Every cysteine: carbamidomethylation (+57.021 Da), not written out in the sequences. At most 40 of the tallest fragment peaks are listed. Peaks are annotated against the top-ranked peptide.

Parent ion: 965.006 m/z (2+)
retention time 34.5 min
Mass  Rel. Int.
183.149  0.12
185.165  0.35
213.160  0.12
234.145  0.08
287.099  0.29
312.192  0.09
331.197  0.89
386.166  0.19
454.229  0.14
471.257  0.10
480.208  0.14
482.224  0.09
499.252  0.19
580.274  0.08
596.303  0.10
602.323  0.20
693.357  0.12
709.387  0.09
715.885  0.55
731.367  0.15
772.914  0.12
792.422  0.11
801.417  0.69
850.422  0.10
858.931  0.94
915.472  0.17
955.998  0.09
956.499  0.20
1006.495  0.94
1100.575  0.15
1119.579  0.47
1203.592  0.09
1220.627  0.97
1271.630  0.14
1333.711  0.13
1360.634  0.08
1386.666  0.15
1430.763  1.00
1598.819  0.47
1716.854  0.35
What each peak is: 234.145 = y2, 331.197 = y3, 602.323 = y5, 731.367 = y6, 1006.495 = y8, 1119.579 = y9, 1220.627 = y10, 1333.711 = y11, 1430.763 = y12, 715.885 = y12++, 772.914 = y13++, 801.417 = y14++, 1716.854 = y15, 858.931 = y15++, 915.472 = y16++, 213.160 = b2, 499.252 = b5, 596.303 = b6, 709.387 = b7, 1598.819 = b14, 1203.592 = y10-NH3, 850.422 = y15-NH3++, 482.224 = b5-NH3, 792.422 = b8-H2O, 185.165 = a2, 471.257 = a5, 955.998 = prec-H2O++, 956.499 = prec-NH3++, 287.099 = N(+0.98)GN internal, 312.192 = PIT internal
Best match: VIN(+0.98)GNPITIFQERDPSK (confidence 99%)
PTMs: deamidation on N3
Elemental formula: C85H137N23O28
Theoretical neutral mass: 1928.0003 Da
Intensity explained: 89%
Cleavages seen: 13 of 16
From protein: Glyceraldehyde-3-phosphate dehydrogenase (GAPDH, P04406)
Residues: 68-84
Protein's organism: Homo sapiens
Neutral mass: 1927.997 Da
Residues the ladder does not order: F10-Q11, R13-D14, S16-K17

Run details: Material from Homo sapiens was analysed. Recorded for this sample: run type: fraction series; strain: MHCC97H; material: cells; health: hepatocellular carcinoma; method: Q Exactive, data-dependent LC-MS/MS; fraction: fraction 11. The fragments were produced by HCD.